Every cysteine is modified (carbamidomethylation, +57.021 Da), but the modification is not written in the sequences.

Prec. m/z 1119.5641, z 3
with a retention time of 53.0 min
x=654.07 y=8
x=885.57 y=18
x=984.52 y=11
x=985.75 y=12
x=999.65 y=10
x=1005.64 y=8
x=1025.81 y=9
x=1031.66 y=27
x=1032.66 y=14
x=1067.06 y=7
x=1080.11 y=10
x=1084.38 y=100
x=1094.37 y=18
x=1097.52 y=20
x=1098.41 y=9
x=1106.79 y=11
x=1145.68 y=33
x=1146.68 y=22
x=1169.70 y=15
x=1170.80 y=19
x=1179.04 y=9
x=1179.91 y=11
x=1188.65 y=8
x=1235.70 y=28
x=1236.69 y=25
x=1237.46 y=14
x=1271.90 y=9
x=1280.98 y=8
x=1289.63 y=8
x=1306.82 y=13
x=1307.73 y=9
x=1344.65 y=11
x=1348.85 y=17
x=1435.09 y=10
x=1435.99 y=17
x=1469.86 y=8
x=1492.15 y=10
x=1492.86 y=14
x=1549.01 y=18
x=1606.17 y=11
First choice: YNQLLRIEDQLAETAQYHGINSFYNLNK with an M+1 precursor
Probability correct: 0.50
Runners-up: YN(deam)QLLRIEDQLAETAQYHGINSFYNLNK [0.10]; YNQLLRIEDQ(deam)LAETAQYHGINSFYNLNK [0.10]; YNQLLRIEDQLAETAQ(deam)YHGINSFYNLNK [0.10]
Precursor neutral mass: 3355.670 Da (M+1 peak)
Fragment annotation under the best match: {"y(11)++": 654.07, "y(7)+ or y(15)++": 885.57, "y(25)+++": 984.52, "y(17)++": 985.75, "y(8)+": 999.65, "b(17)++": 1025.81, "b(18)++": 1094.37, "b(9)+": 1145.68, "b(9)+ iso1": 1146.68, "y(10)+": 1169.70, "b(20)++": 1179.04, "y(11)-NH3+": 1289.63, "y(11)+": 1306.82, "y(11)+ iso1": 1307.73, "b(24)++": 1435.09, "y(12)+": 1469.86, "b(25)++": 1492.15}

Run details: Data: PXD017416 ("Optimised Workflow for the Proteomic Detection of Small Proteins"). Organism: Bacillus subtilis subsp. subtilis str. 168. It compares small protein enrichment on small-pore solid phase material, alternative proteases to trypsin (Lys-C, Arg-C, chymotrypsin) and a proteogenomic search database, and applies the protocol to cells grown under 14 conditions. The sample: strain: 168 trp+; material: cells (intracellular proteins); extract: Lys-C digest; method: LTQ Orbitrap Elite, CID. Digest: trypsin. Peptide fragmentation: CID. Fragments were measured at unit resolution, so match them within 0.5 m/z.